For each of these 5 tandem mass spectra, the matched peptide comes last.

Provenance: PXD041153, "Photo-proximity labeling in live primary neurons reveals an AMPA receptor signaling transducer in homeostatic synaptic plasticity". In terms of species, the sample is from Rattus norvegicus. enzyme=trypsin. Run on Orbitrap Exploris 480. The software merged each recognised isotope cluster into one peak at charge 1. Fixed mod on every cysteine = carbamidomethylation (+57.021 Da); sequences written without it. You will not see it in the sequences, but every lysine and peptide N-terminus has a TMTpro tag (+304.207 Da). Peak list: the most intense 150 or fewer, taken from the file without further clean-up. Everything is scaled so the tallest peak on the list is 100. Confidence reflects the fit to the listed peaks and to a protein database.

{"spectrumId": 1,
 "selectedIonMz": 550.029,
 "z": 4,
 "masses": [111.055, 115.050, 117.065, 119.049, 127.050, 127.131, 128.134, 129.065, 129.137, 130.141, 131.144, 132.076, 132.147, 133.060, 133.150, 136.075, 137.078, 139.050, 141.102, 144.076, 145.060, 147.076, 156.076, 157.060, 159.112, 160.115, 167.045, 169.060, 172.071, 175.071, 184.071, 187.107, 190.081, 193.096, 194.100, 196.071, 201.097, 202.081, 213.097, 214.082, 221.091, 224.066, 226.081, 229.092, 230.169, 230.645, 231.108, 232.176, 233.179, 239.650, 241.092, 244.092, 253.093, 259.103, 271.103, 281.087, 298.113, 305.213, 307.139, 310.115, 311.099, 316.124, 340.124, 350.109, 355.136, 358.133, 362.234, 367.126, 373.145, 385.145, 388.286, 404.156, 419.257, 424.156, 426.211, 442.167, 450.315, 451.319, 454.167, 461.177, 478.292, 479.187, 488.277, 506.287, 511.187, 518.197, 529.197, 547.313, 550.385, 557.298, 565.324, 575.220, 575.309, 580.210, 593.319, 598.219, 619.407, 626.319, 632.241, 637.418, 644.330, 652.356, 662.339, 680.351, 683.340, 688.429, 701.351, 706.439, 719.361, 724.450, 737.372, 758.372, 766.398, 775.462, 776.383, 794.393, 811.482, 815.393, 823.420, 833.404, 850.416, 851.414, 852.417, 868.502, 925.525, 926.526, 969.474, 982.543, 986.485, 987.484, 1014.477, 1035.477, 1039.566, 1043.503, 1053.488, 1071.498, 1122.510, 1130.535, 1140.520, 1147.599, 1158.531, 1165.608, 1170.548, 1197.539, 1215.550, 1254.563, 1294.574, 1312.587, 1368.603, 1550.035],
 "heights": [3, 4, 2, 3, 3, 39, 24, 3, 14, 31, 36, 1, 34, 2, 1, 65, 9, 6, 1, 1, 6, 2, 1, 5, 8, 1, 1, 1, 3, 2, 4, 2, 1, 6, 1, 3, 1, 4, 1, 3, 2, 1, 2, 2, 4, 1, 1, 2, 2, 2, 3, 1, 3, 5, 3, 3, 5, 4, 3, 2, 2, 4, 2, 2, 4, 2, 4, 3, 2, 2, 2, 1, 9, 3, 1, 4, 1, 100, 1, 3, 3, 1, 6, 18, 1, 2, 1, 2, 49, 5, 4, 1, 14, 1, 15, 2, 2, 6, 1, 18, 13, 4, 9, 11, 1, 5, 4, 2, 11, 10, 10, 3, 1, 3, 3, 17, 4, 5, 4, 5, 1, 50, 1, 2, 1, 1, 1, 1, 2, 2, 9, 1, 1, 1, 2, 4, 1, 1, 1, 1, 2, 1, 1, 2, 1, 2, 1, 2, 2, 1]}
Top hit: GGSSSGGGYGSGGGGSSSVK (very high)
Peak identities: 115.050 (internal GG), 117.065 (internal GS-CO), 127.050 (internal GS-H2O), 127.131 (reporter), 128.134 (reporter), 129.137 (reporter), 130.141 (reporter), 131.144 (reporter), 132.147 (reporter), 133.150 (reporter), 136.075 (imm. Y), 137.078 (imm. Y isotope), 145.060 (internal GS), 147.076 (internal SS-CO), 157.060 (internal SS-H2O), 159.112 (internal SV-CO), 160.115 (internal SV-CO isotope), 172.071 (internal GGG), 175.071 (internal SS), 184.071 (internal SGG-H2O), 187.107 (internal SV), 193.096 (internal GY-CO), 194.100 (internal GY-CO isotope), 202.081 (internal SGG), 221.091 (internal GY), 229.092 (internal GGGG), 259.103 (internal SGGG), 305.213 (cleaved tag), 362.234 (b_1), 419.257 (b_2), 451.319 (y_1), 478.292 (a_3), 488.277 (b_3-H2O), 506.287 (b_3), 565.324 (a_4), 575.309 (b_4-H2O), 593.319 (b_4), 619.407 (y_3-H2O), 637.418 (y_3), 652.356 (a_5), 662.339 (b_5-H2O), 680.351 (b_5), 706.439 (y_4-H2O), 719.361 (b_6-H2O), 724.450 (y_4), 737.372 (b_6), 766.398 (a_7), 776.383 (b_7-H2O), 794.393 (b_7), 811.482 (y_5), 823.420 (a_8), 833.404 (b_8-H2O), 851.414 (b_8), 852.417 (b_8 isotope), 868.502 (y_6), 925.525 (y_7), 982.543 (y_8), 986.485 (a_9), 1014.477 (b_9), 1039.566 (y_9), 1043.503 (a_10), 1053.488 (b_10-H2O), 1071.498 (b_10), 1130.535 (a_11), 1140.520 (b_11-H2O), 1158.531 (b_11), 1165.608 (y_11-H2O), 1197.539 (b_12-H2O), 1215.550 (b_12), 1254.563 (b_13-H2O), 1368.603 (b_15-H2O)

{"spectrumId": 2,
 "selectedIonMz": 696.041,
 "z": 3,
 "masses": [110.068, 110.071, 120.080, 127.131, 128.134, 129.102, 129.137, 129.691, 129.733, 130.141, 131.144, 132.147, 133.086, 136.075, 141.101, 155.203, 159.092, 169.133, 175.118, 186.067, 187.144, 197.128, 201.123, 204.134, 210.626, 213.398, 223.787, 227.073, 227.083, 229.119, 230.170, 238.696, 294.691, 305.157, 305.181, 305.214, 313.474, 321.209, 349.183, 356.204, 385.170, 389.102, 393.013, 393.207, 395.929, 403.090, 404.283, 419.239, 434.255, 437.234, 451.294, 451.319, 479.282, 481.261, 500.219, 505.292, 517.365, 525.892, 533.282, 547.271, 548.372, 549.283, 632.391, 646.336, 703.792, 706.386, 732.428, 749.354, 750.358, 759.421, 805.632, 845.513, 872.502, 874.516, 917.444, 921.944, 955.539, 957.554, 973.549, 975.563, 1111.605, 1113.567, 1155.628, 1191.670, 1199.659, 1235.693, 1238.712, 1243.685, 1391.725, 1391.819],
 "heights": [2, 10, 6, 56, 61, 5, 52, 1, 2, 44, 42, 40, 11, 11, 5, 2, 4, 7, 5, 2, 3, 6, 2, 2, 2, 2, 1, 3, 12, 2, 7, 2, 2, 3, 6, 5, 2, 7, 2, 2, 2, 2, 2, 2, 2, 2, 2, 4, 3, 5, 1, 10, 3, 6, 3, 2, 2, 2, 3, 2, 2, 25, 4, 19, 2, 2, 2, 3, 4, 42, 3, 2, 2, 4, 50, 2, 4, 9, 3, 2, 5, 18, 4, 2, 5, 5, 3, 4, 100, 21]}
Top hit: EDPLLTPVPASENPFR (very high)
Peak identities: 120.080 (imm. F), 127.131 (reporter), 128.134 (reporter), 129.137 (reporter), 130.141 (reporter), 131.144 (reporter), 132.147 (reporter), 175.118 (y_1), 305.157 (y_2-NH3), 305.214 (cleaved tag), 385.170 (internal PASE), 419.239 (y_3), 434.255 (b_1), 533.282 (y_4), 549.283 (b_2), 646.336 (b_3), 749.354 (y_6), 759.421 (b_4), 872.502 (b_5), 917.444 (y_8), 955.539 (b_6-H2O), 973.549 (b_6), 1113.567 (y_10)

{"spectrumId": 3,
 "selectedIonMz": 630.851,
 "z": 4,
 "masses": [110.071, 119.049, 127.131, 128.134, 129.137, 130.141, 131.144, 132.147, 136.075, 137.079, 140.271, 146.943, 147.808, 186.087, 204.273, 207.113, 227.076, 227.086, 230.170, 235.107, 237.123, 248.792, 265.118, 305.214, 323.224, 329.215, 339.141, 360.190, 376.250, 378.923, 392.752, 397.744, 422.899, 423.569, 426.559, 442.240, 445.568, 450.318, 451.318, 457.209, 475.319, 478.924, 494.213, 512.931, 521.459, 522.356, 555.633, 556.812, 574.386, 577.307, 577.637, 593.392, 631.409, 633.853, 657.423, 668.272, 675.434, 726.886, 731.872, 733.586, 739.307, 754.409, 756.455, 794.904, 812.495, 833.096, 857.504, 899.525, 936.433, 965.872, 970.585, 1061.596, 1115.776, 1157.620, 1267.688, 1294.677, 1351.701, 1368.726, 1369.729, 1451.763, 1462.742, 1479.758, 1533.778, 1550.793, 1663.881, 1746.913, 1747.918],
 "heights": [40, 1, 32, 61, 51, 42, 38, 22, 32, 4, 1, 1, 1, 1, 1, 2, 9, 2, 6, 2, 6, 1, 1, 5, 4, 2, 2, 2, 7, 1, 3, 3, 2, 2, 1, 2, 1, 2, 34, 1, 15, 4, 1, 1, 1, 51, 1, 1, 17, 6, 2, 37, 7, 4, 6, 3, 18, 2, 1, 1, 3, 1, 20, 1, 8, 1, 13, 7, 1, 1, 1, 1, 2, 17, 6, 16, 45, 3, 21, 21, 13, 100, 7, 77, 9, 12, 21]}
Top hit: AVVTHSSGNHGQALTYAAK (very high)
Peak identities: 110.071 (imm. H), 127.131 (reporter), 128.134 (reporter), 129.137 (reporter), 130.141 (reporter), 131.144 (reporter), 132.147 (reporter), 136.075 (imm. Y), 137.079 (imm. Y isotope), 186.087 (internal GQ), 207.113 (internal YA-CO), 235.107 (internal YA), 237.123 (internal TY-CO), 265.118 (internal TY), 305.214 (cleaved tag), 376.250 (b_1), 397.744 (b_5-H2O²⁺), 451.318 (y_1), 475.319 (b_2), 522.356 (y_2), 574.386 (b_3), 593.392 (y_3), 657.423 (b_4-H2O), 675.434 (b_4), 731.872 (b_12-NH3²⁺), 756.455 (y_4), 812.495 (b_5), 857.504 (y_5), 899.525 (b_6), 970.585 (y_6), 1157.620 (b_9), 1294.677 (b_10), 1351.701 (b_11), 1451.763 (a_12), 1462.742 (b_12-NH3), 1479.758 (b_12), 1533.778 (b_13-NH3), 1550.793 (b_13), 1663.881 (b_14), 1746.913 (b_15-H2O), 1747.918 (b_15-H2O isotope)

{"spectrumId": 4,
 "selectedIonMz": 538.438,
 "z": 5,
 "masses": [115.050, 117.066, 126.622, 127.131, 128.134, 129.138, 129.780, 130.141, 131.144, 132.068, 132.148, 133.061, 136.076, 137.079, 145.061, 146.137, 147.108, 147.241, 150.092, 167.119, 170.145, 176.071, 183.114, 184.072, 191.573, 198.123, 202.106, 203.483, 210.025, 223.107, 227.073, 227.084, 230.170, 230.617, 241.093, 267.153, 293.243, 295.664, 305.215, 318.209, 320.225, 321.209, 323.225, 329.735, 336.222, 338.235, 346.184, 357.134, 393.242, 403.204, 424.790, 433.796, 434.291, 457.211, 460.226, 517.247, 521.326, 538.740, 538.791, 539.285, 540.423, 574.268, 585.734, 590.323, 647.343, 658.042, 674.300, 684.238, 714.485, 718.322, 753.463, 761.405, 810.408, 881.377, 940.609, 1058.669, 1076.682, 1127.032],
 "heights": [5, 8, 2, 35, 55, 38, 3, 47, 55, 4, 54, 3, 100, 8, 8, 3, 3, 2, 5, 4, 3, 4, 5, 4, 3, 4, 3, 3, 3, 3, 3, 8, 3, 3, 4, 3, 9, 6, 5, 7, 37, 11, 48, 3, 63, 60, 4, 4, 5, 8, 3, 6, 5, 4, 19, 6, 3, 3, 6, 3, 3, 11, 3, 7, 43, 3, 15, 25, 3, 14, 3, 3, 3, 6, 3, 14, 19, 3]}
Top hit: GGGGGGYGSGGSSYGSGGGSYGSGGGGGGGR (high)
Peak identities: 127.131 (reporter), 128.134 (reporter), 129.138 (reporter), 130.141 (reporter), 131.144 (reporter), 132.148 (reporter), 136.076 (imm. Y), 137.079 (imm. Y isotope), 202.106 (y_5²⁺), 230.617 (y_6²⁺), 305.215 (cleaved tag), 346.184 (y_4), 403.204 (y_5), 460.226 (y_6), 517.247 (y_7), 574.268 (y_8), 590.323 (b_5), 647.343 (b_6), 718.322 (y_10), 810.408 (b_7), 881.377 (y_11)

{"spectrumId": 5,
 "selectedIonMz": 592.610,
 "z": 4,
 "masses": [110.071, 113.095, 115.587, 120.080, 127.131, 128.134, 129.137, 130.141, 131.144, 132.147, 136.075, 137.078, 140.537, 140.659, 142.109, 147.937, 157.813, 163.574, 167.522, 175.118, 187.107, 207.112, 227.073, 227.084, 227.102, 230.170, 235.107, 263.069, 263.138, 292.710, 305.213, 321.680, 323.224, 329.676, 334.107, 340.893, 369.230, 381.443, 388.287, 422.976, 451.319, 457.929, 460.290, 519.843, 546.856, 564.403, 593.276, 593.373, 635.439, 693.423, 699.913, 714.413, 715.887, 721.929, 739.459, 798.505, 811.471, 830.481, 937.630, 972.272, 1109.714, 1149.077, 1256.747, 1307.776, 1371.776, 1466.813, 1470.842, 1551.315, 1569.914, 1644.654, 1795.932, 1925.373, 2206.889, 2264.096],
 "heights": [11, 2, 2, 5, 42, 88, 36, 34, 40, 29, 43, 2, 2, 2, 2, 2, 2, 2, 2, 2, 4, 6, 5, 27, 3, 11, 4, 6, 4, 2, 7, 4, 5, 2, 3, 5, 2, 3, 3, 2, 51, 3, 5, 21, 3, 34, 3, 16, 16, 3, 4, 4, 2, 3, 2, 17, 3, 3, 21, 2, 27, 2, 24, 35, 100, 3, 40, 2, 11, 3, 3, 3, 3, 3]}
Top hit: KTVTAM[Oxidation]DVVYALK (very high)
Peak identities: 127.131 (reporter), 128.134 (reporter), 129.137 (reporter), 130.141 (reporter), 131.144 (reporter), 132.147 (reporter), 136.075 (imm. Y), 137.078 (imm. Y isotope), 207.112 (internal YA-CO), 235.107 (internal YA), 263.069 (internal M[Oxidation]D), 263.138 (internal VY), 305.213 (cleaved tag), 334.107 (internal AM[Oxidation]D), 451.319 (y_1), 519.843 (b_4²⁺), 564.403 (y_2), 635.439 (y_3), 798.505 (y_4), 937.630 (b_3), 1109.714 (b_5), 1256.747 (b_6), 1307.776 (b_7-CH4SO), 1371.776 (b_7), 1470.842 (b_8), 1569.914 (b_9)